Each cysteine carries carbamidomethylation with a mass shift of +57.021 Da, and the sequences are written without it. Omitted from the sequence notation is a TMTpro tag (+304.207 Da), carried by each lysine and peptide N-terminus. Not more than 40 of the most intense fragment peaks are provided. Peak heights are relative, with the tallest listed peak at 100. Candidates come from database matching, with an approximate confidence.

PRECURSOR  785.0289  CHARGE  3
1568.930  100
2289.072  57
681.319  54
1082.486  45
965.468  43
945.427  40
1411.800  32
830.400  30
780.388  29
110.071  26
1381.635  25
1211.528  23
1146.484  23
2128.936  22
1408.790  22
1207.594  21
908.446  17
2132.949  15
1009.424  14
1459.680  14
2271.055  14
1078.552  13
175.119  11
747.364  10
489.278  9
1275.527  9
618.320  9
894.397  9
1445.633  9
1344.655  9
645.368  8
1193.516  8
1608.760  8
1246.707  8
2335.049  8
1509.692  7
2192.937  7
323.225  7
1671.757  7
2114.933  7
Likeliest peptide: TCDVQGLEHDM[Oxidation]EEVNTR - near certain
Modifications: oxidation on M11; Monoisotopic mass: 2352.0647 Da; Bonds covered: 12 of 16; Observed mass: 2352.065 Da
Fragment assignments: 110.071 (Imm-H) | 175.119 (y1) | 489.278 (y4) | 618.320 (y5) | 681.319 (b3) | 747.364 (y6) | 780.388 (b4) | 830.400 (y7-CH4SO) | 894.397 (y7) | 908.446 (b5) | 945.427 (y8-CH4SO) | 965.468 (b6) | 1009.424 (y8) | 1078.552 (b7) | 1082.486 (y9-CH4SO) | 1146.484 (y9) | 1207.594 (b8) | 1211.528 (y10-CH4SO) | 1275.527 (y10) | 1344.655 (b9) | 1381.635 (y12-CH4SO) | 1445.633 (y12) | 1459.680 (b10) | 1509.692 (y13-CH4SO) | 1608.760 (y14-CH4SO) | 1671.757 (b12-CH4SO)

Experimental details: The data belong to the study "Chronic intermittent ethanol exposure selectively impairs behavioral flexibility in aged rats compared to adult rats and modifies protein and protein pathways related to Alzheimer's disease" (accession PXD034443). The sample is from Rattus norvegicus. Digestion was done with trypsin. The experiment used Q Exactive HF as its mass spectrometer.